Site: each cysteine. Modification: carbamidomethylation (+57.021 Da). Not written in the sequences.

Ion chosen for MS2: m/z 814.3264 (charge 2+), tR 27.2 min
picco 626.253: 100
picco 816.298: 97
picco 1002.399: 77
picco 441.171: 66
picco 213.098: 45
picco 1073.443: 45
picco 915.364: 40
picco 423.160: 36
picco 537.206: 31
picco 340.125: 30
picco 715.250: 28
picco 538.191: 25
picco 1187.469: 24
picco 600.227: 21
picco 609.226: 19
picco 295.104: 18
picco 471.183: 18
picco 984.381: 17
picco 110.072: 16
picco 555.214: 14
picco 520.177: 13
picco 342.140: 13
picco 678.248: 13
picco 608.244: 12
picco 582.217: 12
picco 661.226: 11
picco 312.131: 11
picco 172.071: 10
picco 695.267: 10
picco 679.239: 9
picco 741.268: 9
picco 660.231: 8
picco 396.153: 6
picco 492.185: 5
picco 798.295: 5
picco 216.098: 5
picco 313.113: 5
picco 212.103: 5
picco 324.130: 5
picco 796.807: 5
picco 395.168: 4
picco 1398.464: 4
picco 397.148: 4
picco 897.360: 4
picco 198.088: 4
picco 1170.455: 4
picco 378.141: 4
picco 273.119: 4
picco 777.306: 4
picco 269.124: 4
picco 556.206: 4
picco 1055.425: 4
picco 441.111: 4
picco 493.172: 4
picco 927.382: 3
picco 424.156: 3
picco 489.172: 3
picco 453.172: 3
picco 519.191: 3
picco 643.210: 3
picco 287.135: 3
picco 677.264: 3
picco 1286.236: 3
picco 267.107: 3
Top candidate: [Gln->pyro-Glu]-QGGNTNASVTDEEEHG [99%]
Mods: cyclisation to pyroglutamate on the N-terminus
Calculated mass: 1626.6394 Da
Protein: WD repeat-containing protein 53 (WDR53, Q7Z5U6)
Position in protein: 298-313
Taxon: Homo sapiens
Residues the ladder does not order: Q1-N4, H15-G16
Annotated peaks: imm. H at 110.07; int. GN at 172.07; a3 at 198.09; y2 at 213.10; int. NT at 216.10; int. EH at 267.11; int. TNA-H2O at 269.12; int. GNT at 273.12; int. TNA at 287.14; a4 at 312.13; y3-H2O at 324.13; b4 at 340.13; y3 at 342.14; int. EEH-H2O at 378.14; int. EEH at 396.15; b5-H2O at 423.16; b5 at 441.17; y4-H2O at 453.17; y4 at 471.18; b6-H2O at 537.21; b6-NH3 at 538.19; b6 at 555.21; y5-H2O at 582.22; y5 at 600.23; b7-H2O at 608.24; b7-NH3 at 609.23; b7 at 626.25; b8-H2O at 695.27; y6 at 715.25; y7-H2O at 798.30; y7 at 816.30; y8-H2O at 897.36; y8 at 915.36; y9-H2O at 984.38; y9 at 1002.40; y10-H2O at 1055.43; y10 at 1073.44; y11-NH3 at 1170.46; y11 at 1187.47

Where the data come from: Species of origin: Homo sapiens. Fragmentation: HCD.